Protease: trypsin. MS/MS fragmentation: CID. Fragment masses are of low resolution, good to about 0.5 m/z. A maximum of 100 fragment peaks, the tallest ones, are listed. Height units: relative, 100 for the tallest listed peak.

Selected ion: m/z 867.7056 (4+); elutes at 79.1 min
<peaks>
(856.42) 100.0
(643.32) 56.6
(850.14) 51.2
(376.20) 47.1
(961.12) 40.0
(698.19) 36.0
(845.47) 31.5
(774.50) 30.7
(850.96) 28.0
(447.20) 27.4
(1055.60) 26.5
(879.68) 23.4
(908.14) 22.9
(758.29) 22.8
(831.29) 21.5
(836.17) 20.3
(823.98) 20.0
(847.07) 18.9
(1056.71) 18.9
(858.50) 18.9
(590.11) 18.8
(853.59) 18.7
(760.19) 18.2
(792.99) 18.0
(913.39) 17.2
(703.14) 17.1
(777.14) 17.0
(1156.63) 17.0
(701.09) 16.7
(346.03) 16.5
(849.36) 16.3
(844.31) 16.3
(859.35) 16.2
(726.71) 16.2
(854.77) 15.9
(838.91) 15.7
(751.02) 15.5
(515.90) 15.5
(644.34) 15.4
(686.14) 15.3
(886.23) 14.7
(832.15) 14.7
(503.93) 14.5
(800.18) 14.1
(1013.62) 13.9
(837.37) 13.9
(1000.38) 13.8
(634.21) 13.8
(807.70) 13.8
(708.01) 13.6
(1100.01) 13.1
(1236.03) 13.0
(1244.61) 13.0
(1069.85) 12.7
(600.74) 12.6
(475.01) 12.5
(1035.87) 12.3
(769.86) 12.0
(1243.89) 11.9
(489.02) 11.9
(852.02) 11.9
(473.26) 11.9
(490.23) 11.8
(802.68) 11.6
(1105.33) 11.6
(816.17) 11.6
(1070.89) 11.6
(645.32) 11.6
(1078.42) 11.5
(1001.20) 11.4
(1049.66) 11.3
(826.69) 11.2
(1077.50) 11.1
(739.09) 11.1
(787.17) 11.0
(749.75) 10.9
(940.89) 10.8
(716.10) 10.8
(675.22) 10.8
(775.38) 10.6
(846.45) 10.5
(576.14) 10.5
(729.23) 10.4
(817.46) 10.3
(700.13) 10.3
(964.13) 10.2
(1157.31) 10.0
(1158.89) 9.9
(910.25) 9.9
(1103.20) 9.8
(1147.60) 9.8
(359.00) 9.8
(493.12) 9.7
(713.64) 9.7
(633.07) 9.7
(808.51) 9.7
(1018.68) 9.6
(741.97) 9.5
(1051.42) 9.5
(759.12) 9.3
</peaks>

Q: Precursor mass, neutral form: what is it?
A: 3466.793 Da, obtained as 4 × (m/z − 1.00728).

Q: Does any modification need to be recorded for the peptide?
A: Yes, report a TMT 6/10/11-plex tag on the N-terminus and a TMT 6/10/11-plex tag on K27.

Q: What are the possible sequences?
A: [TMT6plex]-ELPEPLFTDEFYPNFAEGIALSDPVAK[TMT6plex] (99%)

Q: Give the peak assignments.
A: 376.20 y1, 447.20 y2, 643.32 y4, 758.29 y5, 845.47 y6, 879.68 y15(2+), 961.12 y16(2+), 698.19 b4, 1055.60 b7, 1156.63 b8 or y19(2+), 644.34 y4 13C, 759.12 y5 13C, 846.45 y6 13C, 1056.71 b7 13C

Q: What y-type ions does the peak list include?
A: y1, y2, y4, y5, y6, y15 and y16.

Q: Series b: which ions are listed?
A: b4 and b7.

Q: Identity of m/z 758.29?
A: You are looking at y5 at m/z 758.29, which corresponds to the last 5 residues (DPVAK), charge 1+.